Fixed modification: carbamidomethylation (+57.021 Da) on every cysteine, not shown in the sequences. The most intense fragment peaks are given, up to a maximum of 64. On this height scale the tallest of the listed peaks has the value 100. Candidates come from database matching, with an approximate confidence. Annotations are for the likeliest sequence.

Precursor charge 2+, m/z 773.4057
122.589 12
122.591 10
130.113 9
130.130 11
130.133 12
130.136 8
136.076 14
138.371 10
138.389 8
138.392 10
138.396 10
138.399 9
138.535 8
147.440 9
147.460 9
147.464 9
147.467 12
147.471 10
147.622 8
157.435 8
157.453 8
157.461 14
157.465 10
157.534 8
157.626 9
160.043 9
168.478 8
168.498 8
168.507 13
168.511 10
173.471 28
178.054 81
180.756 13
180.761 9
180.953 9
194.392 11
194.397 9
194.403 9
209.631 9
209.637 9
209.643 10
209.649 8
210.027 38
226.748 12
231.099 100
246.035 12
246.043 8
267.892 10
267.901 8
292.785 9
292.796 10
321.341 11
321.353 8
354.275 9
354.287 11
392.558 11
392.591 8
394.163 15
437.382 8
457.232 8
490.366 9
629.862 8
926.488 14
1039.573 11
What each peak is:
231.10	y2 +PD
394.16	y3 +Y
457.23	b4
926.49	b9
1039.57	b10 +L
136.08	Imm-Y
Sequence: IVEDLIADGLLYPD
Confidence: 80%
Other contenders: something else [20%]

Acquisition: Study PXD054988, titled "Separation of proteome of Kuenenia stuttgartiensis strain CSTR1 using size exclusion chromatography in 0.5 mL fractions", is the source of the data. This one is from Candidatus Kuenenia stuttgartensis. Protein cleavage by trypsin. Instrument: Orbitrap Fusion (fragmentation by HCD).